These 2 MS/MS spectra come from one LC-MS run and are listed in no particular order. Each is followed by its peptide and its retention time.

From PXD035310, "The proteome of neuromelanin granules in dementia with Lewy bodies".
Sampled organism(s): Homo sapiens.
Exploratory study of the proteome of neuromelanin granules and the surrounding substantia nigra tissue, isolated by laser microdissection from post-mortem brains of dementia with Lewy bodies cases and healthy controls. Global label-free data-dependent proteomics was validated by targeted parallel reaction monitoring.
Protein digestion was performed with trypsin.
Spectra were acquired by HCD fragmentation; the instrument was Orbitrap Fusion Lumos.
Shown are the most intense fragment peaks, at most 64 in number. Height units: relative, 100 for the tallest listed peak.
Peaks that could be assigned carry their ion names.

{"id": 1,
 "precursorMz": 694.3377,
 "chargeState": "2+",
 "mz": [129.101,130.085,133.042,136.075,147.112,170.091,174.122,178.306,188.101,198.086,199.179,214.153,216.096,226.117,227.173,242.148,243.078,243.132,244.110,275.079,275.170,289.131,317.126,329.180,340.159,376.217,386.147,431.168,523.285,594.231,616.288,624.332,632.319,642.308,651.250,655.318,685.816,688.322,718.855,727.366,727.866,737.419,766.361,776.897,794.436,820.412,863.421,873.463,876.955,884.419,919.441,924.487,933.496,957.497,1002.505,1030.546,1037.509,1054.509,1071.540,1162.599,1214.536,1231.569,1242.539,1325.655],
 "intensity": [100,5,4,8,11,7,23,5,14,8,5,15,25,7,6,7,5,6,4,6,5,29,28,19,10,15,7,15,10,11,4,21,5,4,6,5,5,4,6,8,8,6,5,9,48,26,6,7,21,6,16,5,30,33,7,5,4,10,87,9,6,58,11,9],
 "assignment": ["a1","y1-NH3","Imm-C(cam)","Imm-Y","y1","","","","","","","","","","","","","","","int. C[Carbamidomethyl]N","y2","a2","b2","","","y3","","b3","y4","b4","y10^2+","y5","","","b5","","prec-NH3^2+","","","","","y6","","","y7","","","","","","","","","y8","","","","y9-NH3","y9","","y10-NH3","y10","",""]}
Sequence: [Carbamidomethyl]-VC[Carbamidomethyl]NYGLTFTQK
P(correct): 85%
Could also be: none of these 15%
Recorded at 52.7 min

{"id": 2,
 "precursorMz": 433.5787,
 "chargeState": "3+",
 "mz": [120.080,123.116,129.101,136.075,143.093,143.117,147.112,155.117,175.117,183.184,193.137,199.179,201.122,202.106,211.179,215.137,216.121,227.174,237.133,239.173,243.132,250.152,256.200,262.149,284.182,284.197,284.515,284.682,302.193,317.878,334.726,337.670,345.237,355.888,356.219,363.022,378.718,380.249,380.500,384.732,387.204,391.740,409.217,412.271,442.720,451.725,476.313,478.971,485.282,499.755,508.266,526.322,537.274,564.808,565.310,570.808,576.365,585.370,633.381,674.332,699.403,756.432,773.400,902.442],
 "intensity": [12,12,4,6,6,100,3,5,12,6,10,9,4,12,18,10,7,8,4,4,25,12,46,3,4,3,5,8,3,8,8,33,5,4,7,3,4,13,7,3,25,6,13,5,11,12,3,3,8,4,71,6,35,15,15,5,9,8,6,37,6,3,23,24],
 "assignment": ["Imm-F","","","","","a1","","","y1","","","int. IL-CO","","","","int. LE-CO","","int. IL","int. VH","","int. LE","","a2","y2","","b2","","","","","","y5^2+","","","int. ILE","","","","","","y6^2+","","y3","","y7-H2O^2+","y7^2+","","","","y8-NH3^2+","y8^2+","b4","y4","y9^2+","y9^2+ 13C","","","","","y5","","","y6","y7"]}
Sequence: [Carbamidomethyl]-LILEVHQFSR
P(correct): 85%
Could also be: none of these 15%
Recorded at 54.8 min